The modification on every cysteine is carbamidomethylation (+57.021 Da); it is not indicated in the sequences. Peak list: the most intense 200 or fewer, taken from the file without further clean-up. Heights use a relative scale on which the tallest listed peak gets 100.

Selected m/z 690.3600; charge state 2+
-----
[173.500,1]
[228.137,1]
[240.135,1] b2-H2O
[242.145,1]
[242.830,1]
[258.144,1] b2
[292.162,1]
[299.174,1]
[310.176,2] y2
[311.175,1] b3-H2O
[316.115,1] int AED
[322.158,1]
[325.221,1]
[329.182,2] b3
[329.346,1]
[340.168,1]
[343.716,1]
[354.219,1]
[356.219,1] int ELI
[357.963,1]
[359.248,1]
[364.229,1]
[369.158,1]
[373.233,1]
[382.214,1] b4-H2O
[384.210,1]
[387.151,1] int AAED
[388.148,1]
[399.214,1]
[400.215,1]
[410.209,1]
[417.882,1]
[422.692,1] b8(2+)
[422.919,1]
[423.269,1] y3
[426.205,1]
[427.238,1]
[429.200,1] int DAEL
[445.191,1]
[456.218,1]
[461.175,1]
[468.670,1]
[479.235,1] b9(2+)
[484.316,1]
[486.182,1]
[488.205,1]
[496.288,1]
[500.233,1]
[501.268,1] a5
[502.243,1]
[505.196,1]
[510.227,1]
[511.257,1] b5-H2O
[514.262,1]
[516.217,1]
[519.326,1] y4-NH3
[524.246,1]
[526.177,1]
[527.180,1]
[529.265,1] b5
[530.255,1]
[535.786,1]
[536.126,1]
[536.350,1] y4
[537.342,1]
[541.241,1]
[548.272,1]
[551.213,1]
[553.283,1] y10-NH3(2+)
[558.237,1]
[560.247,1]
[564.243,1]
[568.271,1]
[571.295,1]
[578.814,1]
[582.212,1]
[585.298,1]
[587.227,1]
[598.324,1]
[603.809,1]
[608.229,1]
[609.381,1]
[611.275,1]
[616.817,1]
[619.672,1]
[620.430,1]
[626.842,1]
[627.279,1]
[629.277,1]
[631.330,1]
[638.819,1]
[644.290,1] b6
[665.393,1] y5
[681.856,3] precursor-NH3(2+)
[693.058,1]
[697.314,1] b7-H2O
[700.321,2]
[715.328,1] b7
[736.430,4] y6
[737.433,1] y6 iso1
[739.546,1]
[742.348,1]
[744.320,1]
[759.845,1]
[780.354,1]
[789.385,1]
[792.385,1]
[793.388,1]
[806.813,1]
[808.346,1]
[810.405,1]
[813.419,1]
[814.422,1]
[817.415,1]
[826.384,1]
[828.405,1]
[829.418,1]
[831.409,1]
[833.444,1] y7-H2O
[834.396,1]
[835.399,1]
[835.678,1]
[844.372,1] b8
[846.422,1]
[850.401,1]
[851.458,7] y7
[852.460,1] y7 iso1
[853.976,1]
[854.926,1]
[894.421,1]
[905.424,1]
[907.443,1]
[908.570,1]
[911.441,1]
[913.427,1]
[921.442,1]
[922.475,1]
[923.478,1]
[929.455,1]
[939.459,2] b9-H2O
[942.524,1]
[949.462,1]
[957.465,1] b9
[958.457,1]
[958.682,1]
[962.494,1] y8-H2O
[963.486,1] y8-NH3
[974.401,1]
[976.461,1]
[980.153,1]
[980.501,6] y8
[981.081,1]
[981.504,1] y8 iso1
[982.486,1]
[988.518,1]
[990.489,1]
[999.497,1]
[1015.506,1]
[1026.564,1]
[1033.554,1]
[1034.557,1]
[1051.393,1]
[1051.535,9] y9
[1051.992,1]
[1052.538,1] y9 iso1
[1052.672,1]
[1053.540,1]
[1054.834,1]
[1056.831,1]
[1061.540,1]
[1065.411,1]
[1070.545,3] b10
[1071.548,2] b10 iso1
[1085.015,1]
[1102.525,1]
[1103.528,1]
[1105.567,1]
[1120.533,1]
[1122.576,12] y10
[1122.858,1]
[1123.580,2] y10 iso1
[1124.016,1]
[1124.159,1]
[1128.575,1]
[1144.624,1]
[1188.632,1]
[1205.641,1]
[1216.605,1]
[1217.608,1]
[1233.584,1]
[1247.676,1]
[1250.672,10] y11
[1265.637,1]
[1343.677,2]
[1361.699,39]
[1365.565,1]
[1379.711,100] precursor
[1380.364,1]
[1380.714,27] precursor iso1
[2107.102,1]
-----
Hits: {"EKAAEDAELIYK": "99%"}
Chemical formula: C61H98N14O22
Monoisotopic mass: 1378.6980 Da
Share of listed intensity explained: 73%
Bond coverage: 10 of 11
Measured neutral mass: 1378.705 Da

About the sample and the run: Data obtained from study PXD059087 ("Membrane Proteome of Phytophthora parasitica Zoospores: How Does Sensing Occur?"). Sample: Phytophthora nicotianae. Sample conditions: material: zoospore flagella membrane fraction; time: zoospore stage; medium: V8 liquid medium, then 2% water agar for 7 days, zoospores released in water; extract: membrane-enriched (Mem-PER), SDS-PAGE gel band in-gel tryptic digest. Enzyme used for proteolysis: trypsin. For these measurements the instrument was timsTOF Pro.